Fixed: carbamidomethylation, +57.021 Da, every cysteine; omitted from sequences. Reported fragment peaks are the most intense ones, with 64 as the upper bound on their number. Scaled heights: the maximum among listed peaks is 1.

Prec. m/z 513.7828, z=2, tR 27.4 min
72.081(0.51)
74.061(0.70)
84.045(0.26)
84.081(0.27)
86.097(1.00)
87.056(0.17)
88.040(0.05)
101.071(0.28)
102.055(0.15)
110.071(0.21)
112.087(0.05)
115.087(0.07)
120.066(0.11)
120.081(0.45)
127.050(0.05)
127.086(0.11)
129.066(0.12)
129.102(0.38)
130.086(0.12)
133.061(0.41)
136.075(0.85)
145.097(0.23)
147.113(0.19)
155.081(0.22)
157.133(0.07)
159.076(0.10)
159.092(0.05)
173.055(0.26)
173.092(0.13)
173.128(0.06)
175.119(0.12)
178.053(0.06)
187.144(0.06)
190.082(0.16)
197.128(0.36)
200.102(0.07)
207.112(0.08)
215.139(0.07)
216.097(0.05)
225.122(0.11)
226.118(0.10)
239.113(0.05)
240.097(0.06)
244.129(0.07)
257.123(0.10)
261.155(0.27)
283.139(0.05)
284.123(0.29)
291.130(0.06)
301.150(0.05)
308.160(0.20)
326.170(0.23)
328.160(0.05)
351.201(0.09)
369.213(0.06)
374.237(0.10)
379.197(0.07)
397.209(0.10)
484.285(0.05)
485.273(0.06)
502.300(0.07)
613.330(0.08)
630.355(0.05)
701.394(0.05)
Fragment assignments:
mz,ion
74.061,imm(T)
84.045,a1
84.081,imm(K-NH3)
86.097,imm(L/I)
87.056,imm(N)
101.071,imm(Q)
129.102,y1-H2O
130.086,y1-NH3
147.113,y1
197.128,a2
207.112,b2-H2O
225.122,b2
244.129,y2-NH3
261.155,y2
283.139,internal-TAQ-H2O
301.150,internal-TAQ
308.160,b3-H2O
326.170,b3
328.160,internal-AQQ
351.201,y6^2+
369.213,a4
374.237,y3
379.197,b4-H2O
397.209,b4
484.285,y4-H2O
485.273,y4-NH3
502.300,y4
613.330,y5-NH3
630.355,y5
701.394,y6
Interpretation: [Gln->pyro-Glu]-QITAQQINK
Confidence: 99%
Theoretical neutral mass: 1025.5506 Da; Precursor error: +0.5 ppm; Taxon: Mus musculus; Measured neutral mass: 1025.551 Da; Order not shown by the fragments: Q1-I2

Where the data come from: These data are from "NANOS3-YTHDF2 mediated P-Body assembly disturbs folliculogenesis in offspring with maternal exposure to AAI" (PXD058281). The analysed material came from Mus musculus. Conditions of this sample: extract: DDX6 immunoprecipitation. Digest: trypsin. MS/MS on Q Exactive HF, fragmentation by HCD.